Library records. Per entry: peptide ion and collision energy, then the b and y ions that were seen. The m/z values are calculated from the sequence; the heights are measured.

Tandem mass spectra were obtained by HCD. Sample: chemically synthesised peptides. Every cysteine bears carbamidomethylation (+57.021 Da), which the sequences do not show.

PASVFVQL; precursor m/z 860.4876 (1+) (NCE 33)
169.097:26 [b2]
256.129:75 [b3]
260.160:22 [y2]
355.198:78 [b4]
359.229:5 [y3]
502.266:100 [b5]
506.297:5 [y4]
601.334:35 [b6]
729.393:10 [b7]

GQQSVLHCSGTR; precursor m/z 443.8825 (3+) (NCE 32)
175.119:13 [y1]
186.087:43 [b2]
276.167:2 [y2]
290.629:2 [y5++]
314.146:2 [b3]
333.188:12 [y3]
359.158:85 [y6++]
415.701:52 [y7++]
420.220:32 [y4]
465.235:13 [y8++]
500.246:2 [b5]
508.751:37 [y9++]
572.780:6 [y10++]
580.251:100 [y5]
717.310:70 [y6]
830.394:32 [y7]
929.462:9 [y8]
1016.494:4 [y9]

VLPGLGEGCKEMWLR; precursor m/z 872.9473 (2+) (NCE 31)
175.119:2 [y1]
213.160:2 [b2]
367.234:1 [b4]
474.282:1 [y3]
605.323:2 [y4]
633.292:3 [y10++]
689.834:4 [y11++]
718.345:5 [y12++]
734.365:2 [y5]
766.871:100 [y13++]
823.413:4 [y14++]
862.460:1 [y6]
1079.512:6 [y8]
1208.555:2 [y9]
1265.577:7 [y10]
1435.682:2 [y12]
1532.735:7 [y13]

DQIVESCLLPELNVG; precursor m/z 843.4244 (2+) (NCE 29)
175.108:9 [y2]
244.093:55 [b2]
289.151:6 [y3]
357.177:48 [b3]
402.235:5 [y4]
456.245:22 [b4]
585.288:15 [b5]
628.330:100 [y6]
672.320:6 [b6]
741.414:11 [y7]
832.351:7 [b7]
945.435:25 [b8]
1058.519:36 [b9]
1155.571:8 [b10]
1284.614:3 [b11]

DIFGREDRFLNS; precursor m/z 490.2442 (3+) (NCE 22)
106.050:2 [y1]
229.118:8 [b2]
547.273:8 [y9++]
568.778:3 [b9++]
620.807:100 [y10++]
625.320:5 [b10++]
682.341:13 [b11++]

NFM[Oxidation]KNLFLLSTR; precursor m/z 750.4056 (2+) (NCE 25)
262.119:20 [b2]
363.199:40 [y3]
409.154:40 [b3]
476.283:20 [y4]
589.367:40 [y5]
619.850:60 [y10++]
693.384:40 [y11++]
736.435:60 [y6]
849.519:40 [y7]
963.562:100 [y8]
1091.657:60 [y9]

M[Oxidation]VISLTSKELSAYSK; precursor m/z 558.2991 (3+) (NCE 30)
147.113:28 [y1]
234.145:28 [y2]
247.111:27 [b2]
360.195:15 [b3]
397.208:13 [y3]
463.253:11 [y8++]
468.245:4 [y4]
506.769:4 [y9++]
555.277:29 [y5]
557.293:28 [y10++]
613.835:16 [y11++]
657.351:73 [y12++]
668.361:22 [y6]
713.893:100 [y13++]
763.427:16 [y14++]
797.404:37 [y7]
925.499:13 [y8]
1012.531:19 [y9]
1113.579:13 [y10]

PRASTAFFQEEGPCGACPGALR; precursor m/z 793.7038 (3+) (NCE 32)
175.119:14 [y1]
254.161:8 [b2]
257.161:7 [y5++]
288.203:7 [y2]
359.240:4 [y3]
366.195:7 [b7++]
416.262:7 [y4]
439.730:4 [b8++]
481.221:6 [y9++]
503.759:7 [b9++]
513.314:68 [y5]
529.747:34 [y10++]
558.258:10 [y11++]
568.280:9 [b10++]
584.315:33 [b6]
673.345:40 [y6]
731.383:100 [b7]
744.382:21 [y7]
801.404:72 [y8]
878.452:48 [b8]
961.434:36 [y9]
1006.510:25 [b9]
1058.487:56 [y10]
1115.508:67 [y11]
1135.553:25 [b10]
1244.551:28 [y12]
1264.596:28 [b11]
1321.617:26 [b12]
1373.594:16 [y13]
1648.721:3 [y15]

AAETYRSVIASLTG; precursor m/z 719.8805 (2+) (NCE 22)
177.087:83 [y2]
448.240:17 [y5]
531.783:17 [b10++]
575.299:67 [b11++]
682.364:100 [b13++]
692.336:33 [b6]
878.437:33 [b8]
991.521:50 [b9]
1062.558:50 [b10]
1149.590:33 [b11]
1262.674:50 [b12]

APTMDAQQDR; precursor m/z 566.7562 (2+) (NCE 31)
169.097:28 [b2]
175.119:14 [y1]
270.145:19 [b3]
290.146:4 [y2]
401.185:3 [b4]
418.204:9 [y3]
432.187:2 [y7++]
482.711:4 [y8++]
516.212:7 [b5]
531.238:100 [y9++]
546.263:15 [y4]
587.249:1 [b6]
617.300:37 [y5]
715.308:3 [b7]
732.327:68 [y6]
863.368:56 [y7]
958.393:1 [b9]
964.415:78 [y8]
1061.468:5 [y9]

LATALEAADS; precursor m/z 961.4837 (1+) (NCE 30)
185.128:35 [b2]
221.077:10 [y2]
286.176:57 [b3]
292.114:4 [y3]
357.213:100 [b4]
363.151:6 [y4]
470.297:37 [b5]
492.194:7 [y5]
599.340:32 [b6]
605.278:7 [y6]
670.377:30 [b7]
741.414:9 [b8]
856.441:4 [b9]

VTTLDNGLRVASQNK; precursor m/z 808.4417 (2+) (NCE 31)
147.113:32 [y1]
201.123:35 [b2]
261.156:58 [y2]
302.171:10 [b3]
389.214:10 [y3]
476.246:48 [y4]
530.282:10 [b5]
543.804:68 [y10++]
547.283:32 [y5]
657.860:23 [y12++]
708.384:100 [y13++]
758.908:65 [y14++]
802.453:13 [y7]
970.532:13 [b9]
972.559:35 [y9]
1069.600:26 [b10]
1086.601:55 [y10]
1140.637:55 [b11]
1201.628:48 [y11]
1227.669:26 [b12]
1314.712:10 [y12]
1355.728:35 [b13]
1415.760:10 [y13]